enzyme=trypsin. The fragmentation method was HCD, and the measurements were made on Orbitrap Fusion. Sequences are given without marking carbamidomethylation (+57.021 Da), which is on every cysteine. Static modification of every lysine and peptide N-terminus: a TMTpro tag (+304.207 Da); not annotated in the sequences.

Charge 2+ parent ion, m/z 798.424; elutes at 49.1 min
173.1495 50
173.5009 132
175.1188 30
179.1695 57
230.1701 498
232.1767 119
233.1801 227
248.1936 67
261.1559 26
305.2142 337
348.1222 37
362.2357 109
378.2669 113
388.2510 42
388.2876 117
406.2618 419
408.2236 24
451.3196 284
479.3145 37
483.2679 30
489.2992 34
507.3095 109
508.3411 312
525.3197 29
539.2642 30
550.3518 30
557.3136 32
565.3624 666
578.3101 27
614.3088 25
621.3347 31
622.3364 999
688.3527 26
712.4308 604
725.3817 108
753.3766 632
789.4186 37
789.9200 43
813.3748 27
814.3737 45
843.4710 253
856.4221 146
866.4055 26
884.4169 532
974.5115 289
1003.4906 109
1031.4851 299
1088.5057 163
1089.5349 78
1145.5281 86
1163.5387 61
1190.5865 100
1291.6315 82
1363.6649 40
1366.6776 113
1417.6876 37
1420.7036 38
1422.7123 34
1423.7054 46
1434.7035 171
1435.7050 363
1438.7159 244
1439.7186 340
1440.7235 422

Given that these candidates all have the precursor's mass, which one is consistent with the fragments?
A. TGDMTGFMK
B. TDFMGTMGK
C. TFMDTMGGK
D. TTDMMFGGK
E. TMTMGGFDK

Pick D, TTDMMFGGK.

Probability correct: 99%
Fragment ions:
451.3196 → y1
508.3411 → y2
565.3624 → y3
712.4308 → y4
843.4710 → y5
974.5115 → y6
1089.5349 → y7
1190.5865 → y8
406.2618 → b1
507.3095 → b2
622.3364 → b3
753.3766 → b4
884.4169 → b5
1031.4851 → b6
1088.5057 → b7
1145.5281 → b8
489.2992 → b2-H2O
866.4055 → b5-H2O
378.2669 → a1
479.3145 → a2
725.3817 → a4
856.4221 → a5
1003.4906 → a6
789.4186 → parent-H2O++
348.1222 → internal TDM
305.2142 → whole tag
789.9200 → parent-H2O++ M+1